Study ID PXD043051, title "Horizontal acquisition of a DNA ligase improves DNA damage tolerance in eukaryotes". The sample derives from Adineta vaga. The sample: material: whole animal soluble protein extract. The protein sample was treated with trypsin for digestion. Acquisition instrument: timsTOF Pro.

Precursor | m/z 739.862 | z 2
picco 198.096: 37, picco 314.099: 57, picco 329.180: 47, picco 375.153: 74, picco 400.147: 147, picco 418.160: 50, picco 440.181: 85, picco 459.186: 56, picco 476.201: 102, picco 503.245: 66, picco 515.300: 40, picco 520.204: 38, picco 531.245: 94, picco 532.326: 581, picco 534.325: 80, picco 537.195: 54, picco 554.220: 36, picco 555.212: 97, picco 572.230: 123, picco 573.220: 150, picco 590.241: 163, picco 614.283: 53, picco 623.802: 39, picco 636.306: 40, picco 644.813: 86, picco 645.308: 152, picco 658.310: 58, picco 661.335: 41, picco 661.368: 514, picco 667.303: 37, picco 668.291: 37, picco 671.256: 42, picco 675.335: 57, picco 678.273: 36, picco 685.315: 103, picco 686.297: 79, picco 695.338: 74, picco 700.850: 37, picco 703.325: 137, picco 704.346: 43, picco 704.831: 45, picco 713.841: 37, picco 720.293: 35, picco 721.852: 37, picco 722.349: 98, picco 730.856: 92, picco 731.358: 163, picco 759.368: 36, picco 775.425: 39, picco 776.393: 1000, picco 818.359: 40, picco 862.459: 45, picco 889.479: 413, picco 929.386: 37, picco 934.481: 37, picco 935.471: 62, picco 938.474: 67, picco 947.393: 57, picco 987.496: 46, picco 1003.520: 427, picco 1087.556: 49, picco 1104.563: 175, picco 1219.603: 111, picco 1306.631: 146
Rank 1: ATSDTNIDEPFLR
Conf.: 99%
Mods: none | Chemical formula: C63H99N17O24 | Theoretical neutral mass: 1477.7049 Da | Explained intensity: 74% | Bond coverage: 9 of 12 | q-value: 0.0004 | Measured neutral mass: 1477.709 Da
Peaks accounted for:
  375.153 b(4)
  418.160 int SDTN
  476.201 b(5)
  515.300 y(4)-NH3
  532.326 y(4)
  572.230 b(6)-H2O
  573.220 b(6)-NH3
  590.241 b(6)
  644.813 y(11)-H2O++
  645.308 y(11)-NH3++
  661.368 y(5)
  675.335 a(7)
  685.315 b(7)-H2O
  686.297 b(7)-NH3
  695.338 y(12)-H2O++
  703.325 b(7)
  704.346 y(12)++
  730.856 prec-H2O++
  731.358 prec-NH3++
  759.368 y(6)-NH3
  776.393 y(6)
  818.359 b(8)
  889.479 y(7)
  929.386 b(9)-H2O
  947.393 b(9)
  1003.520 y(8)
  1087.556 y(9)-NH3
  1104.563 y(9)
  1219.603 y(10)
  1306.631 y(11)